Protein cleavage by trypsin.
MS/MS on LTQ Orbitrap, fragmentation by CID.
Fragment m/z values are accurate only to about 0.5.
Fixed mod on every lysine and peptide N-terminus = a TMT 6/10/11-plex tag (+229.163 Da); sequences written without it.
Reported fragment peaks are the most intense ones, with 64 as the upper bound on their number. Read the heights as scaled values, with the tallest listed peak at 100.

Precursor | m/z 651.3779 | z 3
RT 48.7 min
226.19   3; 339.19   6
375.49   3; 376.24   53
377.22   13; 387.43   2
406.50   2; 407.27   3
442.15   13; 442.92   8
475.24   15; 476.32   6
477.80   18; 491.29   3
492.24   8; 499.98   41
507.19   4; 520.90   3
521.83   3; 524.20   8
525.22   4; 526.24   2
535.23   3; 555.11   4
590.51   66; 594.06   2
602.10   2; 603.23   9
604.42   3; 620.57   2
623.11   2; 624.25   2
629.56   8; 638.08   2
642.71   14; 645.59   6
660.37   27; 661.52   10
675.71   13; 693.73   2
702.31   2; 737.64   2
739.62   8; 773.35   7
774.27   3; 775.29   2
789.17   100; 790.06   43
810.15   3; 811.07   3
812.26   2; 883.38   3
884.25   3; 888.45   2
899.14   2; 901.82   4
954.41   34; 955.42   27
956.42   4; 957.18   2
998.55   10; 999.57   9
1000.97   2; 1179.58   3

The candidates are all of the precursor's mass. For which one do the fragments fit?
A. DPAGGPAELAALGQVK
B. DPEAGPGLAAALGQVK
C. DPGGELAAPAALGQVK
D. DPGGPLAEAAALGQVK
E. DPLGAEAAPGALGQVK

DPLGAEAAPGALGQVK (E).

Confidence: 99%
Fragment matches: {"y1": 376.24, "y1 13C": 377.22, "b2": 442.15, "y2": 475.24, "y2 13C": 476.32, "b8^2": 477.80, "y8^2": 499.98, "y9^2": 535.23, "b11^2": 590.51, "y3": 603.23, "y3 13C": 604.42, "y4": 660.37, "y4 13C": 661.52, "b13^2": 675.71, "y5": 773.35, "y5 13C": 774.27, "b15^2": 789.17, "b7": 883.38, "b8": 954.41, "y8": 998.55, "b11": 1179.58}